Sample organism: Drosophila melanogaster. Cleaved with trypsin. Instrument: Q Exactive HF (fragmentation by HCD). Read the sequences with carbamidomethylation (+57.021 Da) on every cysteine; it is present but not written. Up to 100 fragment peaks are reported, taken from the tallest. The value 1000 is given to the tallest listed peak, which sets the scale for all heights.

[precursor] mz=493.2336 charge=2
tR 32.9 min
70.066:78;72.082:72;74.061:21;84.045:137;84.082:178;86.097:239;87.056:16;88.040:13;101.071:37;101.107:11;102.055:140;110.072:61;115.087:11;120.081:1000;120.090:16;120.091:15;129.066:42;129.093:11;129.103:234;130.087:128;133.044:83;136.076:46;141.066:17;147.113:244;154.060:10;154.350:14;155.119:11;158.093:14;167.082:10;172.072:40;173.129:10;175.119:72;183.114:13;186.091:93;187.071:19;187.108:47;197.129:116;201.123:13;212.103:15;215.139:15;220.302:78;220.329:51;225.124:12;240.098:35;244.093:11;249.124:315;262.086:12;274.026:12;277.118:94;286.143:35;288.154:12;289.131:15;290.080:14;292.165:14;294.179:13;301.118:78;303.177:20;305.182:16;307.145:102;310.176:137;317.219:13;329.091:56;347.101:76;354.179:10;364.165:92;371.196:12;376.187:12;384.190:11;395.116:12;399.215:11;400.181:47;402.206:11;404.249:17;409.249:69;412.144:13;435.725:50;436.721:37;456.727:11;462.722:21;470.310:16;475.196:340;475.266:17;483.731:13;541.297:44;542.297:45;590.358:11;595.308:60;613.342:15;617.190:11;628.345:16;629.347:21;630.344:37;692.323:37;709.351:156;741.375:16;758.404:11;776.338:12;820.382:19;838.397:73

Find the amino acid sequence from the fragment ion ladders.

A precursor at m/z 493.2336 with charge 2+ means a neutral mass of 984.453 Da.

Starting from water plus a proton (19.018), the y series reads from the C-terminus:
y1 147.113: +128.095 = K
y2 310.176: +163.063 = Y
y3 409.249: +99.073 = V
y5 595.308: +186.059 = a gap that may be A + D, or E + G (this step gives no order)
y6 709.351: +114.043 = N
y7 838.397: +129.046 = E
Subtracting the last y ion from MH+: 147.06 = F

That gives FEN{186.059}VYK; these steps do not settle the rest.

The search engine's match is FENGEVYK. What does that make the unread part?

Gap 186.059 -> GE (186.064)
The whole peptide comes to 984.455 Da, against 984.453 measured.

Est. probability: 99%
Annotated peaks: 72.082 (V immonium) | 84.045 (E-H2O immonium) | 84.082 (K-NH3 immonium) | 87.056 (N immonium) | 101.107 (K immonium) | 102.055 (E immonium) | 120.081 (F immonium) | 129.103 (y1-H2O) | 130.087 (y1-NH3) | 136.076 (Y immonium) | 147.113 (y1) | 172.072 (int. NG) | 187.071 (int. GE) | 244.093 (int. EN) | 249.124 (a2) | 277.118 (b2) | 292.165 (y2-H2O) | 310.176 (y2) | 400.181 (int. NGEV) | 409.249 (y3) | 595.308 (y5) | 692.323 (y6-NH3) | 709.351 (y6) | 820.382 (y7-H2O) | 838.397 (y7)